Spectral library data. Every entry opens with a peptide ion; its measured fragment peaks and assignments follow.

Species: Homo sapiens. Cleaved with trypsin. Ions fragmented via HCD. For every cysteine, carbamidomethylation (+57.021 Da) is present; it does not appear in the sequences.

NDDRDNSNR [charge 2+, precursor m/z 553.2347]
84.08  5, 87.06  9 [a1], 88.04  4 [immonium D]
93.90  4, 101.05  3, 112.09  8 [immonium R-NH3]
129.10  5, 136.06  3, 152.06  6
158.09  6 [y1-NH3], 175.12  18 [y1], 213.13  3
215.32  5, 215.34  4, 230.08  5 [b2]
255.11  4, 260.20  7, 272.13  5 [y2-NH3]
285.31  3, 301.93  4, 376.19  5 [y3]
381.19  42 [y6^2], 395.17  3, 416.29  5
430.18  7 [y7-NH3^2], 438.63  5, 438.70  100 [y7^2]
455.25  7, 473.21  3 [y4-NH3], 487.26  15
489.27  15, 490.23  13 [y4], 535.72  3
536.21  9, 538.23  4, 544.22  4 [prec-H2O^2]
544.72  39 [prec-NH3^2], 605.26  7 [y5], 616.23  11 [b5]
747.31  3, 817.27  3, 931.34  7 [b8]
ID confidence: very strong, 99%

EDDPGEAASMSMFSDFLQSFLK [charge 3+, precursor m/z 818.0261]
173.13  23, 175.12  52, 183.11  19
183.15  20, 185.17  25, 197.13  26
199.18  23, 201.12  32, 215.14  22
219.08  21, 229.12  21, 233.17  26
234.13  21, 235.11  31, 242.15  32
243.13  27, 245.08  25 [b2], 260.20  26 [y2]
262.14  24, 276.13  24, 284.12  70 [internal-PGE]
298.21  31, 301.90  39, 350.14  21 [internal-FSD]
355.16  33 [internal-PGEA], 357.18  21, 370.16  23
397.28  19, 422.24  60, 458.31  26
494.30  32 [y4], 499.20  20, 557.38  24
574.30  20, 592.35  46, 604.34  21 [y5-H2O]
622.36  44 [y5], 643.22  24 [b6], 688.42  27
714.26  24 [b7], 735.44  44 [y6], 785.30  36 [b8]
803.44  21, 809.96  20, 882.50  46 [y7]
934.51  20, 979.49  20, 997.53  67 [y8]
1023.54  23, 1027.07  19, 1032.51  24
1072.38  19 [b11-H2O], 1084.56  100 [y9], 1117.54  50
1146.61  29, 1231.64  75 [y10], 1259.65  27
1260.64  31, 1261.62  21, 1330.70  23
1331.70  28, 1373.67  23, 1449.70  24 [y12]
1467.76  25
ID confidence: very strong, 99%

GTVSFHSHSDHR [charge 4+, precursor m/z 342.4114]
96.05  10, 110.07  55 [immonium H], 112.05  8
112.09  8 [immonium R-NH3], 113.03  6, 113.07  19
115.09  9, 116.07  9, 120.08  19 [immonium F]
129.10  20, 130.09  11, 131.08  16 [a2]
141.10  4, 143.12  5, 147.11  18
155.12  5, 157.13  100, 158.09  33 [y1-NH3]
159.08  9 [b2], 159.11  6, 169.13  5
173.13  13, 175.12  26 [y1], 185.13  56
185.17  7, 197.13  4, 204.13  4
207.11  22, 212.14  4, 225.10  23
229.13  25, 231.11  4, 244.17  8
248.16  5, 271.18  12, 285.13  9 [b8^3]
285.74  5, 286.46  5, 292.47  5 [y7^3]
294.17  6 [y2-H2O], 298.14  6, 301.19  11
305.86  5, 312.18  69 [y2], 315.56  9
323.87  8, 326.14  5, 354.16  7 [internal-SFH-H2O]
358.21  25, 369.67  6 [y6^2], 370.50  4 [y9^3]
372.17  7 [internal-SFH], 379.59  8, 429.19  9 [y7-H2O^2]
438.20  13 [y7^2], 511.73  5 [y8^2], 514.24  8 [y4]
546.21  5, 555.25  12 [y9^2], 564.22  7
588.30  4, 651.30  8 [y5], 738.33  17 [y6]
798.32  6
ID confidence: very strong, 99%

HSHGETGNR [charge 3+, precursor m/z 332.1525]
70.07  10, 74.06  20 [immonium T], 84.05  100 [immonium E-H2O]
84.08  34, 87.06  6 [immonium N], 102.06  72 [immonium E]
110.07  42 [immonium H], 112.09  8 [immonium R-NH3], 115.09  4
129.07  11, 129.10  38, 130.05  8
130.09  36, 136.06  10, 141.07  6
147.11  70, 158.09  5 [y1-NH3], 159.08  10
167.08  12, 167.59  57, 175.12  20 [y1]
181.58  55 [b3^2], 185.09  6, 187.07  6
195.08  33, 196.10  13, 203.10  8
210.09  16 [b4^2], 213.09  36, 225.10  11 [b2]
231.10  20, 240.13  10, 241.08  55
258.15  41, 259.09  6, 260.62  14
272.14  4 [y2-NH3], 274.61  13 [b5^2], 276.16  21
289.16  4 [y2], 296.12  16, 305.13  9
310.12  8, 314.14  12, 322.66  5
323.16  5, 326.14  11, 326.48  5 [prec-NH3^3]
329.16  4 [y3-NH3], 346.18  24 [y3], 352.11  10
369.18  13, 370.13  4, 387.19  50
390.21  4, 405.20  12, 435.15  5
447.23  32 [y4], 480.21  6, 498.22  11
516.23  10, 558.26  5 [y5-H2O], 576.27  4 [y5]
633.30  8 [y6]
ID confidence: very strong, 99%